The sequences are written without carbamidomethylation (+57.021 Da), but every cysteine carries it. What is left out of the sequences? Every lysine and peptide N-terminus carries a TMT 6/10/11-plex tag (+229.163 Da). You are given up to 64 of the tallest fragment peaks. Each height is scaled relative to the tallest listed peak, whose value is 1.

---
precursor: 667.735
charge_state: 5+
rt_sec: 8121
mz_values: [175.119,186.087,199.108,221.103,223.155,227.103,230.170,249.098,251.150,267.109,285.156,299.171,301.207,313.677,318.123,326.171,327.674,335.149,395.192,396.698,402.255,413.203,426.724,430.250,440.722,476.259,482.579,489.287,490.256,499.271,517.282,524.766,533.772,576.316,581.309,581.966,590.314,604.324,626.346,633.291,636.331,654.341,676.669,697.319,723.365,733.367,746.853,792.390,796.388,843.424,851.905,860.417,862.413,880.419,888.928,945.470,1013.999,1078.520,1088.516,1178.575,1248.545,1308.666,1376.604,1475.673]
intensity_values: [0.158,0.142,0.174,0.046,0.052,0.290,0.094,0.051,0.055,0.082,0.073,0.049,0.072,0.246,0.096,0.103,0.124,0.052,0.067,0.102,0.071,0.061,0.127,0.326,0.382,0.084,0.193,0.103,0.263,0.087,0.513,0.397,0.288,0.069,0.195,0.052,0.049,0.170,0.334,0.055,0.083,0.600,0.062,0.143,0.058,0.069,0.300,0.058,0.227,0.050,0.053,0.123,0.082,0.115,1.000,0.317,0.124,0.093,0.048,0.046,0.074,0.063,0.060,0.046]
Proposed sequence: AESHPEVSIEHLGQVVQCSREEGLVCR
Certainty: confident
Modified residues: only the fixed ones | Intensity explained: 91% | Bond coverage: 21 of 26 | Organism: Homo sapiens | Precursor neutral mass: 3333.639 Da
Fragment annotation:
ion	m/z
y1	175.119
internal GQ	186.087
internal PE-CO	199.108
internal HL-CO	223.155
internal PE	227.103
whole tag	230.170
internal EH-H2O	249.098
internal HL	251.150
internal EH	267.109
internal GQV	285.156
internal LGQ	299.171
b1	301.207
y2-NH3	318.123
internal PEV	326.171
b4 2+	327.674
y2	335.149
a2	402.255
internal PEVS	413.203
b2	430.250
b6 2+	440.722
b11 3+	482.579
a3	489.287
b7 2+	490.256
b3-H2O	499.271
b3	517.282
b8-H2O 2+	524.766
b8 2+	533.772
b9-H2O 2+	581.309
b14 3+	581.966
b9 2+	590.314
y5	604.324
a4	626.346
y10 2+	633.291
b4-H2O	636.331
b4	654.341
y11 2+	697.319
b11 2+	723.365
y6	733.367
y12 2+	746.853
y13 2+	796.388
y14-NH3 2+	851.905
y14 2+	860.417
y7	862.413
y15-NH3 2+	880.419
y15 2+	888.928
y16 2+	945.470
y17 2+	1013.999
y18 2+	1078.520
y9-NH3	1088.516
y20 2+	1178.575
y10-NH3	1248.545
b10	1308.666
y11-NH3	1376.604
y12-NH3	1475.673

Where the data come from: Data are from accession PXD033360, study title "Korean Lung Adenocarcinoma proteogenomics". Organism: Homo sapiens. Sample conditions: material: lung tissue; clinical group: never-smoker lung adenocarcinoma without EGFR or ALK alteration; extract: tryptic peptides, high-pH reversed-phase fraction, global proteome; fraction: 24. Proteolysis was carried out with trypsin. Run on Q Exactive, fragmented with HCD.